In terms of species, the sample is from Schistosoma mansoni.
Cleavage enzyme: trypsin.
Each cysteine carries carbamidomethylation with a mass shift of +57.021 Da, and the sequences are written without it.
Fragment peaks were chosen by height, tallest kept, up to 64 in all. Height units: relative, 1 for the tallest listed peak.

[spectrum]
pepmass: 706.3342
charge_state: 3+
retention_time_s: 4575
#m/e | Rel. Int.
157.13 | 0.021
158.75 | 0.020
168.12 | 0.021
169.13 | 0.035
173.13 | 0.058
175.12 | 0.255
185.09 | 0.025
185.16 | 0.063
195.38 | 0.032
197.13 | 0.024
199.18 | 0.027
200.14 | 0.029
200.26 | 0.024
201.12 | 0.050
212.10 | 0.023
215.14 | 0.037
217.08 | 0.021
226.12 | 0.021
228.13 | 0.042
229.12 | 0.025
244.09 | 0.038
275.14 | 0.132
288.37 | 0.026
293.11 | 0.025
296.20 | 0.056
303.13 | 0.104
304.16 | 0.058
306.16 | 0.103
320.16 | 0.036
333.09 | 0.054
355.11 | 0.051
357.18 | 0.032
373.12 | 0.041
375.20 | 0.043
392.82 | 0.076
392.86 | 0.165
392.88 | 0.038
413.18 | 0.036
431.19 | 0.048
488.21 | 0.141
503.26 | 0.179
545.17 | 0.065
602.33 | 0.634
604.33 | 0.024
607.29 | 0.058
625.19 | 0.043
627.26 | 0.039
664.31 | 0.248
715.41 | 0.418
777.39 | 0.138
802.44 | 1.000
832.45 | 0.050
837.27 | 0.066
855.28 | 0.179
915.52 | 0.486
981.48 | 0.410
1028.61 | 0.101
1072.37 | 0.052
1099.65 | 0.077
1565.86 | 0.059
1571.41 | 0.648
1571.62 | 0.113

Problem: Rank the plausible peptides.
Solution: ETCGDYEYALLSLVQAER, 99%

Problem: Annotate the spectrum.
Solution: y1 +R 175.12, y2 +E 304.16, y3 +A 375.20, y4 +Q 503.26, y5 +V 602.33, y6 +L 715.41, y7 +S 802.44, y8 +L 915.52, y9 +L 1028.61, y10 +A 1099.65, b7 855.28, b3-H2O 373.12, b5-H2O 545.17, b7-H2O 837.27, internal LS-CO 173.13, internal VQ-CO 200.14, internal LS 201.12, internal VQ 228.13, internal YE 293.11, internal CGD 333.09

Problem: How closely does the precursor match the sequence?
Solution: Theory gives m/z 706.3334; the error is then +1.2 ppm.

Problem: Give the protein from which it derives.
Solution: Annexin B22 (Smp_074150, C4QH88), residues 171 to 188; number of other genes with the same peptide: 1.

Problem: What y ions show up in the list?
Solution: y1, y2, y3, y4, y5, y6, y7, y8, y9 and y10.

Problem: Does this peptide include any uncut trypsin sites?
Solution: Missed sites: 0.